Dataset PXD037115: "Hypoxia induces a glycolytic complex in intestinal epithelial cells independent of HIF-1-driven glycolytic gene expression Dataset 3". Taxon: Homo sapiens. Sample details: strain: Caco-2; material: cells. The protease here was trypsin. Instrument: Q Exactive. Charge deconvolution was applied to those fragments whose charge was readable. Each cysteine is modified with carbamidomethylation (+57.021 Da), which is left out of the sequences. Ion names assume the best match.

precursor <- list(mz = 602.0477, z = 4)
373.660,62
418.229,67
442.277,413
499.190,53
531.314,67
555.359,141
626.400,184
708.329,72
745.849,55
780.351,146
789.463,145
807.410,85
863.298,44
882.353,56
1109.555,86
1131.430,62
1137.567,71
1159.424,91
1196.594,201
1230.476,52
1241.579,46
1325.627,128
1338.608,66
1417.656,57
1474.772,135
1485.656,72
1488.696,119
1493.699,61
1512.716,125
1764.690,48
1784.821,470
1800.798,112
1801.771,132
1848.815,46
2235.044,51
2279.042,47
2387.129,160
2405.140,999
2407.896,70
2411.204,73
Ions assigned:
  807.410 y7+
  708.329 y13++
  1512.716 y14+
  2235.044 y20+
  780.351 b7+
  1485.656 b14+
  1800.798 b17+
  2405.140 parent+
Leading candidate: AVEHLDDLPGALSELSDLHAHK plus a potassium ion in place of a proton (+37.956 Da), site not determined
ID confidence: 40%
Not ruled out: -
Observed mass: 2404.162 Da